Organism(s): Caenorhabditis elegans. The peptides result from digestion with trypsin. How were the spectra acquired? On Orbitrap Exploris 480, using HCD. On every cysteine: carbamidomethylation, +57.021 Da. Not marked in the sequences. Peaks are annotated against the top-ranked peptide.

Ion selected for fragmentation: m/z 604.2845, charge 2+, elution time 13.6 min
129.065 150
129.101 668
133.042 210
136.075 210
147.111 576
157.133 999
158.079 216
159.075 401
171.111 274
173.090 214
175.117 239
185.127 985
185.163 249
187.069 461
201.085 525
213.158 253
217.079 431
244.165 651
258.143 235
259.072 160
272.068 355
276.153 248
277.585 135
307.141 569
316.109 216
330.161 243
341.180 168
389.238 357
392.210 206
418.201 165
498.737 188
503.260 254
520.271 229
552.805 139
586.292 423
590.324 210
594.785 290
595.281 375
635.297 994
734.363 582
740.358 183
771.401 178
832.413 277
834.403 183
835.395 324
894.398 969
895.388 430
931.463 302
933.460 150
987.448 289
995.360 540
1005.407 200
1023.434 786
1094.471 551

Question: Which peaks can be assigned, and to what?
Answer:
mz,ion
157.133,a_2
635.297,y_6
185.127,b_2
894.398,y_8
1023.434,y_9
129.101,y_1-H2O
734.363,y_7
147.111,y_1
1094.471,y_10
595.281,parent-H2O++
520.271,y_5
133.042,Imm-C(cam)
392.210,y_4

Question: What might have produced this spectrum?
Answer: LAECVDQSSAK [firm, 99%]